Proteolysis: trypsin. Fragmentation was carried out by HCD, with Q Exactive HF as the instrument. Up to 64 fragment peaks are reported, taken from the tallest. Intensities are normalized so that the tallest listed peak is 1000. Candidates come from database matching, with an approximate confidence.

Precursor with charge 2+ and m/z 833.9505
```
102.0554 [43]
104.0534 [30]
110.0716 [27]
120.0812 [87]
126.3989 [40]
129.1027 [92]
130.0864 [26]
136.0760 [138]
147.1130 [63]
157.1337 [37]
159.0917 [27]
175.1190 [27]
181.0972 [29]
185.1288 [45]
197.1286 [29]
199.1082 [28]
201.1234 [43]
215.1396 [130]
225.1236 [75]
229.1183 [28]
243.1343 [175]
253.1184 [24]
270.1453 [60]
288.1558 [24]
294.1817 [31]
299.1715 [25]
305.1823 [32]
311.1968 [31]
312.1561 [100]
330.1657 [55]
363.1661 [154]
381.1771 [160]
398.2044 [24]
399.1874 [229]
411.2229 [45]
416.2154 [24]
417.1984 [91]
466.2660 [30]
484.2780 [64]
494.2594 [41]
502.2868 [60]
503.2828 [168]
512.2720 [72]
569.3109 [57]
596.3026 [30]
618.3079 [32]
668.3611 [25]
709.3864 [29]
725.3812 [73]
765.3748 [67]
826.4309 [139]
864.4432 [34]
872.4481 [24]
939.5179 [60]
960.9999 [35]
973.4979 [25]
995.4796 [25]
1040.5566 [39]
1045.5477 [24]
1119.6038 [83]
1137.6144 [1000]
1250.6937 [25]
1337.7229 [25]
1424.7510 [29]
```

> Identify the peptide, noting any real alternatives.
{"ELSSIPTITGGSLYTK": "firm"}

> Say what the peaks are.
102.0554	a(1)
129.1027	y(1)-18
130.0864	y(1)-17
136.0760	Imm-Y
147.1130	y(1)
181.0972	int. PT-18
199.1082	int. PT
201.1234	int. LS
215.1396	a(2)
225.1236	b(2)-18
243.1343	b(2)
270.1453	int. LSS-18
288.1558	int. LSS
312.1561	b(3)-18
330.1657	b(3)
399.1874	b(4)-18
411.2229	y(3)
417.1984	b(4)
512.2720	b(5)-18
569.3109	y(11)^2
668.3611	y(6)
725.3812	y(7)
826.4309	y(8)
939.5179	y(9)
1040.5566	y(10)
1119.6038	y(11)-18
1137.6144	y(11)
1250.6937	y(12)
1337.7229	y(13)
1424.7510	y(14)

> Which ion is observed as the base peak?
Assignment for m/z 1137.6144: y(11), i.e. the last 11 residues (PTITGGSLYTK), charge 1+.

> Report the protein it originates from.
acylaminoacyl-peptidase (LOC116301430, A0A6P8IIH6, Actinia tenebrosa), residues 23 to 38.

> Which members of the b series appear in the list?
b2, b3 and b4.